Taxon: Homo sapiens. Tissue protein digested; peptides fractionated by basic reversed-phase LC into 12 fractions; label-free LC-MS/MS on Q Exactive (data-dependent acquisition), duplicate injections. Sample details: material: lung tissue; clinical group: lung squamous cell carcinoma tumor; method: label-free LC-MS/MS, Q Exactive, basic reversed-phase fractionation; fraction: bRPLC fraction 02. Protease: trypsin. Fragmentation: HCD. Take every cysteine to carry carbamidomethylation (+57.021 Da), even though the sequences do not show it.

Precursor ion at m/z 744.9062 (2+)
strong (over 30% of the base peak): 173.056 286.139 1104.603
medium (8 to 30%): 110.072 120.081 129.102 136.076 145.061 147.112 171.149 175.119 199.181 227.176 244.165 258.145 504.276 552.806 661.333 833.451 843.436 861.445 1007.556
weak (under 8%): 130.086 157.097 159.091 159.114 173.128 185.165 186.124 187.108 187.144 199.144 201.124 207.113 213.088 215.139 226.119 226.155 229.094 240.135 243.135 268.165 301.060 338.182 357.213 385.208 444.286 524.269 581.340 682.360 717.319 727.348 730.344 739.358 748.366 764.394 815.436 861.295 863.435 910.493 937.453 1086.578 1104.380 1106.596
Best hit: [Carbamyl]-ELVPPDTLHSLPK 99%
PTMs: carbamylation on the N-terminus
Chemical formula: C67H109N17O21
Mass error: -0.4 ppm
Matched intensity: 67%
Bond coverage: 9 of 12
Protein: Rho guanine nucleotide exchange factor 1 (ARHGEF1, Q92888)
Taxon: Homo sapiens
Precursor neutral mass: 1487.798 Da
Peak annotations:
ion	m/z
b1	173.056
b2	286.139
y10	1104.603
y1-18	129.102
y2	244.165
y10^2	552.806
a2	258.145
H immonium	110.072
y1	147.112
a1	145.061
y9^2	504.276
int. PPDTLH	661.333
y9	1007.556
int. SL	201.124
y2-18	226.155
y5	581.340
int. TL	215.139
b3	385.208
y1-17	130.086
int. LHS	338.182
int. SL-28	173.128
int. PPDTL	524.269
int. PD	213.088
y8	910.493
a3	357.213
y4	444.286
int. TL-28	187.144